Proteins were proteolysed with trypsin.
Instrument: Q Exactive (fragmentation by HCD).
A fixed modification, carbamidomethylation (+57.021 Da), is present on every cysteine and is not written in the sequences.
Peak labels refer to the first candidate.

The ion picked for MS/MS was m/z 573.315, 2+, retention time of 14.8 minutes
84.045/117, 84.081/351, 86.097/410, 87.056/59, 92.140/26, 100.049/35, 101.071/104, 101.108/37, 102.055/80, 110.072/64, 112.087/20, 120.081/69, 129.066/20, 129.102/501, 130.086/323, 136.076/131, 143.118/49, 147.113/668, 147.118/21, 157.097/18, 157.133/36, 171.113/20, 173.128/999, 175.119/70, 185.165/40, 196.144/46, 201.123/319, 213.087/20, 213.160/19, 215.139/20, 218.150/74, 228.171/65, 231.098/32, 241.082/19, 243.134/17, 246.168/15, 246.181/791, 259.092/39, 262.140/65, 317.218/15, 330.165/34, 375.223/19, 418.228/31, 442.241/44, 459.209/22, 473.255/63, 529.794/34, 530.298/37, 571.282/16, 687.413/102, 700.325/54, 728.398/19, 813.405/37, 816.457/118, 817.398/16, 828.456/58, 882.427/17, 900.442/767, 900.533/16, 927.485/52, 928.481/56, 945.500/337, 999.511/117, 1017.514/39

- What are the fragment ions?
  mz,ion
147.113,y1 +K
246.181,y2 +V
418.228,y4 +GD
687.413,y6 +IR
816.457,y7 +E
945.500,y8 +E
473.255,y8++
529.794,y9++ +L
201.123,b2 +SL
330.165,b3 +E
459.209,b4 +E
728.398,b6 +IR
900.442,b8 +GD
999.511,b9 +V
129.102,y1-H2O
130.086,y1-NH3
228.171,y2-H2O
927.485,y8-H2O
928.481,y8-NH3
882.427,b8-H2O
173.128,a2
215.139,internal-LE-CO
231.098,internal-EE-CO
241.082,internal-EE-H2O
243.134,internal-LE
259.092,internal-EE
442.241,internal-IRGD
84.045,E-H2O immonium
84.081,K-NH3 immonium
86.097,L/I immonium
101.108,K immonium
102.055,E immonium
112.087,R-NH3 immonium
530.298,y9++ iso1

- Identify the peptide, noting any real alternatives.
  SLEEIRGDVK
Estimated confidence: secure
Alternative assignments: none

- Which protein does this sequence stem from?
  Peptide chain release factor 2 (prfB, B5Y946, Coprothermobacter proteolyticus), residues 304 to 313.

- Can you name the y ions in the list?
  y1, y2, y4, y6, y7, y8 and y9.